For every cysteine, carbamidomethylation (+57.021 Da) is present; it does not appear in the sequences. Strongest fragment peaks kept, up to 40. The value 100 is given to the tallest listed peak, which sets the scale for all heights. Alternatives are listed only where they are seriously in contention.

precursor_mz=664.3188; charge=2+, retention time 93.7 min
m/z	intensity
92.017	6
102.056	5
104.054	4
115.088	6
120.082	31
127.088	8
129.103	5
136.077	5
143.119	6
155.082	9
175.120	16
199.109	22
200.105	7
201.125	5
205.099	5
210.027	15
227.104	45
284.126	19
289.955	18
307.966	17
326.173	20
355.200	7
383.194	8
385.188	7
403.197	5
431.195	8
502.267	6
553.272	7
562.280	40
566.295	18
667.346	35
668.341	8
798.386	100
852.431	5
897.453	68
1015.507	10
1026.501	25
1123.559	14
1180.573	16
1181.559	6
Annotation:
| m/z | ion |
|---|---|
| 102.06 | imm E |
| 104.05 | imm M |
| 120.08 | imm F |
| 127.09 | int(GP-CO) |
| 136.08 | imm Y |
| 155.08 | int(GP) |
| 175.12 | y1 |
| 199.11 | int(PE-CO) |
| 205.10 | b2 |
| 227.10 | int(PE) |
| 284.13 | int(GPE) |
| 326.17 | int(PEV) |
| 383.19 | int(GPEV) |
| 431.20 | b4 |
| 553.27 | y9-H2O²⁺ |
| 562.28 | y9²⁺ |
| 566.30 | y4 |
| 667.35 | y5 |
| 798.39 | y6 |
| 897.45 | y7 |
| 1026.50 | y8 |
| 1123.56 | y9 |
| 1180.57 | y10 |
First choice: FGPEVMTYVER
Match confidence: almost certain
PTMs: none
Theoretical neutral mass: 1326.6278 Da

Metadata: Proteins were subjected to digestion with trypsin. Measured on Q Exactive.